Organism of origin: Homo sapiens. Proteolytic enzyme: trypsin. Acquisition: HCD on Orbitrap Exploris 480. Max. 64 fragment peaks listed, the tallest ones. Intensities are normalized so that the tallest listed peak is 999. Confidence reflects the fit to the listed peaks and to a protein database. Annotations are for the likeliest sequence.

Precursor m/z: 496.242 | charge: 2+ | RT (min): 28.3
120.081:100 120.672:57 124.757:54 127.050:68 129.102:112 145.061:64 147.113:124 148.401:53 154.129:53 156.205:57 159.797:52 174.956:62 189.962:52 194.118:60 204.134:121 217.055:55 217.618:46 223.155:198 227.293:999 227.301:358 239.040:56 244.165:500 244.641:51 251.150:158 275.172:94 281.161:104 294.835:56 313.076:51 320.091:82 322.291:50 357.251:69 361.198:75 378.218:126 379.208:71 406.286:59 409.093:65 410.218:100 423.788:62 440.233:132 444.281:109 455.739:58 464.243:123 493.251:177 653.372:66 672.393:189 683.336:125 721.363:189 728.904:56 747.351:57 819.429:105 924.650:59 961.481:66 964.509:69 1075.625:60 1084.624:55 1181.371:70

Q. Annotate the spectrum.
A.
- 147.113: y1
- 244.165: y2
- 357.251: y3
- 444.281: y4
- 672.393: y6
- 819.429: y7
- 410.218: y7^2+
- 320.091: b3
- 129.102: y1-18
- 378.218: y7-64^2+
- 145.061: a2
- 464.243: precursor-64^2+

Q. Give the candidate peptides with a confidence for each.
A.
1. GDM[+15.9949]DISLPK 0.99
Another precursor seems to contribute: HIQNIDIQHLAGK, 3+, precursor 496.28. Ions: y2 204.134, b2 251.150, y3 275.172, b3 379.208, b4 493.251, y6 653.372, b6 721.363